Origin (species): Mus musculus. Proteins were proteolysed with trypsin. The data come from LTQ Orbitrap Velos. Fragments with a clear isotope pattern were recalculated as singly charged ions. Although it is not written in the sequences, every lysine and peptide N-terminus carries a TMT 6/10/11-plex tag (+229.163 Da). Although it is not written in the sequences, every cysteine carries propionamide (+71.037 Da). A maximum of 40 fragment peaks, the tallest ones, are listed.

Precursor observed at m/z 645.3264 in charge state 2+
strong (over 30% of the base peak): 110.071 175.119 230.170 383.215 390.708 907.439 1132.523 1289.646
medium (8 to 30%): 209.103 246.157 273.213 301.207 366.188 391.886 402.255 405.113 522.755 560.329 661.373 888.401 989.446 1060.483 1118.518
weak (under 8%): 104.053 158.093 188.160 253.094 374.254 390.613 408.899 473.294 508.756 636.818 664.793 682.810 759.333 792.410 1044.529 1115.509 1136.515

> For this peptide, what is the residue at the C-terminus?
Arginine, symbol R.

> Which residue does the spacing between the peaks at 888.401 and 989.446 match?
Spacing 101.045 -> threonine (T), residue mass 101.048.

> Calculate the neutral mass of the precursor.
1288.638 Da, which is the difference m/z − 1.00728 multiplied by 2.

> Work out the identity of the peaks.
175.119,y1
246.157,y2
383.215,y3
888.401,y8
989.446,y9
301.207,b1
402.255,b2
473.294,b3
560.329,b4
661.373,b5
792.410,b6
907.439,b7
522.755,b8 2+
158.093,y1-NH3
366.188,y3-NH3
273.213,a1
636.818,prec-NH3 2+
1289.646,prec
209.103,int. HA
253.094,int. DH
104.053,imm M
110.071,imm H
230.170,whole tag

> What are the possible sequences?
ATASTMDHAR
Est. probability: 99%